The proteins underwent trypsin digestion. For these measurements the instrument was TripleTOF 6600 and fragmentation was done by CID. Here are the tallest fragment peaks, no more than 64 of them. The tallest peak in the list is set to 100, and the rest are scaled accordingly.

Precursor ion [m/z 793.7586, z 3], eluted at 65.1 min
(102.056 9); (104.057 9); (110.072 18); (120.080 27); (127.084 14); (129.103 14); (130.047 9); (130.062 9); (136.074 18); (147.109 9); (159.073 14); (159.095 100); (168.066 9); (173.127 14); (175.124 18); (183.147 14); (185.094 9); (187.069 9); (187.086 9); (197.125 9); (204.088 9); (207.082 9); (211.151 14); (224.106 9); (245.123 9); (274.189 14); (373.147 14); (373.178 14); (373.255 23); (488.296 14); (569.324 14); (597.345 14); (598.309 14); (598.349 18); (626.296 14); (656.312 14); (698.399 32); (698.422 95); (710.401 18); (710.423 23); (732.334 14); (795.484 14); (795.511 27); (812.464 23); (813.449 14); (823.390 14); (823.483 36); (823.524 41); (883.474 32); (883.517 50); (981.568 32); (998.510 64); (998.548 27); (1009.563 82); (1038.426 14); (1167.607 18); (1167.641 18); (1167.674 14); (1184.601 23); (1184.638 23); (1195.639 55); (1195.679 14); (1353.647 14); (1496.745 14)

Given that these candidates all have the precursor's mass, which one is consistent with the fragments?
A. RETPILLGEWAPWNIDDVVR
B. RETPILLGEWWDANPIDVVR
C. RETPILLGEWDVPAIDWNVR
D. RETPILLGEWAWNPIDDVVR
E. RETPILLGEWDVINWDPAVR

Choice B, RETPILLGEWWDANPIDVVR.

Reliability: confident
Identified fragments: 274.189 y2; 373.255 y3; 698.422 y6; 812.464 y7; 883.517 y8; 998.510 y9; 1184.601 y10; 597.345 b5; 710.423 b6; 1009.563 b9; 1195.639 b10; 1496.745 b12; 1353.647 y11-NH3; 981.568 a9; 373.147 int GEW; 102.056 imm E